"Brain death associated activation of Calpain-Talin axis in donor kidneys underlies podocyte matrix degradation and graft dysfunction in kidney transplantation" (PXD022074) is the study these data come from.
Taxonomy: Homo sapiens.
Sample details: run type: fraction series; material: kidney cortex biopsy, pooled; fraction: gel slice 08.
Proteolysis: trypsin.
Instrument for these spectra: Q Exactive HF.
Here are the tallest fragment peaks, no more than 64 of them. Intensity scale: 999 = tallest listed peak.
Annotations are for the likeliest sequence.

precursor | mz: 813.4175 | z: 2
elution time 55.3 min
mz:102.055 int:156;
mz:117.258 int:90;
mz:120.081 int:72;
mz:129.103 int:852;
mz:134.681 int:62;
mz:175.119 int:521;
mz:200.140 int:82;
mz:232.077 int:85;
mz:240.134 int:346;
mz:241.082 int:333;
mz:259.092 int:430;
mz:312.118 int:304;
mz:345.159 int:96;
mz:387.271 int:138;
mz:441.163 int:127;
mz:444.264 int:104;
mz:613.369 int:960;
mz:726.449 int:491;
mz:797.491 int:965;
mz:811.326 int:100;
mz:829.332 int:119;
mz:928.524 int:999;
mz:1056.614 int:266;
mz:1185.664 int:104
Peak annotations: 175.119 y_1 +R | 387.271 y_3 +LV | 613.369 y_5 +PE | 726.449 y_6 +L | 797.491 y_7 +A | 928.524 y_8 +M | 1056.614 y_9 +K | 1185.664 y_10 +E | 312.118 b_3 +(-17.03)-QAE | 441.163 b_4 +E | 829.332 b_7 +EKM | 811.326 b_7-H2O | 241.082 internal EE-H2O | 259.092 internal EE | 444.264 internal KMAL | 102.055 E immonium
Hits:
#1 (-17.03)-QAEEEKMALPELVR - 99%
Calculated monoisotopic mass: 1624.8131 Da | Error: +4.5 ppm | Intensity explained: 78% | Bonds covered: 9 of 13 | Source protein: Ubiquitin carboxyl-terminal hydrolase 5 (USP5, P45974) | Taxon: Homo sapiens | Order not fixed by the main ion series: Q1-E3, P10-E11, L12-V13